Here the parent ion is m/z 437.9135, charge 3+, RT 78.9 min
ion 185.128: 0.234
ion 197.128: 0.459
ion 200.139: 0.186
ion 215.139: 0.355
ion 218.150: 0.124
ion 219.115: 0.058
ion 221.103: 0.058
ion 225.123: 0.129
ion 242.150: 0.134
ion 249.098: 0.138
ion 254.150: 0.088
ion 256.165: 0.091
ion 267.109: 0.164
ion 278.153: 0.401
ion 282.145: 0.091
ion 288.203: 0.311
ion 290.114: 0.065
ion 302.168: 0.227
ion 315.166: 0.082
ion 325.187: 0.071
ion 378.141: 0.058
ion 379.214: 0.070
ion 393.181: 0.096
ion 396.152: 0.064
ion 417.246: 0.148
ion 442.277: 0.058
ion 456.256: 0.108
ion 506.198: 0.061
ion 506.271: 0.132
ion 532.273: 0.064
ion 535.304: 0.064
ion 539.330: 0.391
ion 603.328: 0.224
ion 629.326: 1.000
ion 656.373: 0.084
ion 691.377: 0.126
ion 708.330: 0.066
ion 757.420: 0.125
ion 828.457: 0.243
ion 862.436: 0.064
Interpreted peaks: 288.203 (y2), 417.246 (y3), 532.273 (y4), 629.326 (y5), 315.166 (y5²⁺), 757.420 (y6), 379.214 (y6²⁺), 828.457 (y7), 535.304 (y10²⁺), 225.123 (b2-H2O), 282.145 (b3-H2O), 215.139 (a2), 242.150 (int. IGA), 256.165 (int. AIA)
Best candidate: EIGAIAKPDEIR
Confidence: very high
Close rivals: none close
Modifications: none; Elemental formula: C57H98N16O19; Calculated monoisotopic mass: 1310.7194 Da; Precursor error: -0.6 ppm; Intensity explained: 43%; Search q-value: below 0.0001; Organism: Chlorobaculum tepidum; Measured neutral mass: 1310.719 Da; Order not fixed by the main ion series: E1-I2, G3-I5, I11-R12

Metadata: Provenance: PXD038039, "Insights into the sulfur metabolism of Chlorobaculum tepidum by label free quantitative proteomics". organism=Chlorobaculum tepidum TLS. Experimental condition: material: whole cell lysate; time: 40 hours post incubation. The proteins had been digested by trypsin. Spectra were acquired by HCD fragmentation.